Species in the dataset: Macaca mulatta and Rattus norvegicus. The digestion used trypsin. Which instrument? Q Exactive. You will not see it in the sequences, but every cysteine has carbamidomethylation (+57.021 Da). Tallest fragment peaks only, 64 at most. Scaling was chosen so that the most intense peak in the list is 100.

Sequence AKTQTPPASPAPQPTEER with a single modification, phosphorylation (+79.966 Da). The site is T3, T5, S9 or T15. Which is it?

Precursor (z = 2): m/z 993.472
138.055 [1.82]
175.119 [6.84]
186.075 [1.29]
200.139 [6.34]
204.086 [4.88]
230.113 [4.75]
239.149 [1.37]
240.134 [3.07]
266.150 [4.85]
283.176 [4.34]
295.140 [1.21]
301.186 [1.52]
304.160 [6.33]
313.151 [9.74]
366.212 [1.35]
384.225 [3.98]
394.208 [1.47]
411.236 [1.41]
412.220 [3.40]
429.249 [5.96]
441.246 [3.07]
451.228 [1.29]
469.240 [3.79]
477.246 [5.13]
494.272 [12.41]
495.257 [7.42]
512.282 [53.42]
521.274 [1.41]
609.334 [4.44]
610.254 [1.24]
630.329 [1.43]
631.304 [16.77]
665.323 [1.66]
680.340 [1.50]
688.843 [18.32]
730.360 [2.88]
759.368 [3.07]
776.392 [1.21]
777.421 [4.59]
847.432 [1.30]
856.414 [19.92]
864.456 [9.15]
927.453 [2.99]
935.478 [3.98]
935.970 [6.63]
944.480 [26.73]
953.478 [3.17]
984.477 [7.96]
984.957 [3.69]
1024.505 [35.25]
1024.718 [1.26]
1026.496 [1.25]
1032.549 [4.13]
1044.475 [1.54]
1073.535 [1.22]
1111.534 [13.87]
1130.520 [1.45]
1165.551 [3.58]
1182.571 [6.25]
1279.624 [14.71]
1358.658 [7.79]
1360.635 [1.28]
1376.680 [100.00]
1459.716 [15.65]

Assigned site T5: AKTQT[+79.9663]PPASPAPQPTEER. Ion evidence (b3 at 301.186 and b4 at 429.249) fits T5, not T3. Localization to T5 is in line with y13++ at 688.843, y12 at 1279.624 and y13 at 1376.680; localization to S9 is not. Evidence: y7 at 856.414, y9 at 1024.505 and y13 at 1376.680. Fits T5. Does not fit T15.

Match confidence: 99%
Identified fragments: 175.119 [y1], 200.139 [b2], 230.113 [internal TQ], 266.150 [internal PPA], 283.176 [b3-H2O], 301.186 [b3], 304.160 [y2], 394.208 [internal PAPQ], 411.236 [b4-H2O], 412.220 [b4-NH3], 429.249 [b4], 512.282 [b5-H3PO4], 521.274 [internal PPASPA], 609.334 [b6-H3PO4], 610.254 [b5], 631.304 [y5], 688.843 [y13++], 730.360 [y14-H3PO4++], 759.368 [y6], 777.421 [b8-H3PO4], 856.414 [y7], 864.456 [b9-H3PO4], 927.453 [y8], 944.480 [p-H3PO4++], 984.957 [p-NH3++], 1024.505 [y9], 1032.549 [b11-H3PO4], 1111.534 [y10], 1130.520 [b11], 1165.551 [y11-NH3], 1182.571 [y11], 1279.624 [y12], 1358.658 [y13-H2O], 1376.680 [y13], 1459.716 [y14-H3PO4]